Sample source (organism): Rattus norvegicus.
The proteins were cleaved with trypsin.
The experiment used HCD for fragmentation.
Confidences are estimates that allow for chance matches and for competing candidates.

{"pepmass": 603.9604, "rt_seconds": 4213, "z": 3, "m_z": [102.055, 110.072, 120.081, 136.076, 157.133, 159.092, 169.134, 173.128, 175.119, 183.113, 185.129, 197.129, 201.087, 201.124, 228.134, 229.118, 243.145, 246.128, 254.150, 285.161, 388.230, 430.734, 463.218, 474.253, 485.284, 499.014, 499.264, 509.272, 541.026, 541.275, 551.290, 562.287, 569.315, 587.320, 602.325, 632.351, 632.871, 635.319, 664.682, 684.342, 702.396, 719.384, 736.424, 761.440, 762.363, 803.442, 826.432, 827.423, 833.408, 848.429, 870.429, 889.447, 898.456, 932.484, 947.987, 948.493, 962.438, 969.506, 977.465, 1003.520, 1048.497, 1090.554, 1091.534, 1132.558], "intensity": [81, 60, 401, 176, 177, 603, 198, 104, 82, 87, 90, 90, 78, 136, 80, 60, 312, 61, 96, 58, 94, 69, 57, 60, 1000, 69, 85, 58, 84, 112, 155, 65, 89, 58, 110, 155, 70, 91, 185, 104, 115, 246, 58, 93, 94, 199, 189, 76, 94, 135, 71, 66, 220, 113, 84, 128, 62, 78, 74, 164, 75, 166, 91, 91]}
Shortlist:
  ALYDVAEAEESFPAAAR, probability 0.99
Formula: C80H120N20O28
Calculated monoisotopic mass: 1808.8581 Da
Mass error: +0.7 ppm
Matched intensity: 40%
Bond coverage: 11 of 16
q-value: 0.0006
Protein: Metabotropic glutamate receptor 5 (Grm5, P31424)
Protein positions: 995-1011
Order not fixed by the main ion series: A1-L2, Y3-D4, A6-E7
Peak identities:
- 175.119: y1
- 388.230: y4
- 485.284: y5
- 243.145: y5(2+)
- 632.351: y6
- 719.384: y7
- 848.429: y8
- 977.465: y9
- 1048.497: y10
- 185.129: b2
- 463.218: b4
- 562.287: b5
- 762.363: b7
- 833.408: b8
- 962.438: b9
- 157.133: a2
- 102.055: imm(E)
- 120.081: imm(F)
- 136.076: imm(Y)